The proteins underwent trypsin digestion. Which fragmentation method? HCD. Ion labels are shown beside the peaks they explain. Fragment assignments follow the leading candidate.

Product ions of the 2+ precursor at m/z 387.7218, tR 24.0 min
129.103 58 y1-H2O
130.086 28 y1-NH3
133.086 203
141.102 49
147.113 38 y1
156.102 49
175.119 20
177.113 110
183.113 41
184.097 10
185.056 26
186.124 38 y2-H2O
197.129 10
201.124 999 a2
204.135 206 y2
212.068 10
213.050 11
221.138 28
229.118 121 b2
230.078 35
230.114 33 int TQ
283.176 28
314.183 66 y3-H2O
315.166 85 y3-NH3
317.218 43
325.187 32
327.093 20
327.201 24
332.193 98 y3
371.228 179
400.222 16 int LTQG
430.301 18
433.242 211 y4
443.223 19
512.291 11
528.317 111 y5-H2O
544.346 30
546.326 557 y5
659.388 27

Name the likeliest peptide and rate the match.
DILTQGK
How sure: confident, 99%

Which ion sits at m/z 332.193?
The signal at m/z 332.193 corresponds to y3, namely the last 3 residues (QGK), charge 1+.

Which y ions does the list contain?
y1, y2, y3, y4 and y5.

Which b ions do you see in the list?
b2.

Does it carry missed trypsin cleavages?
The peptide contains none.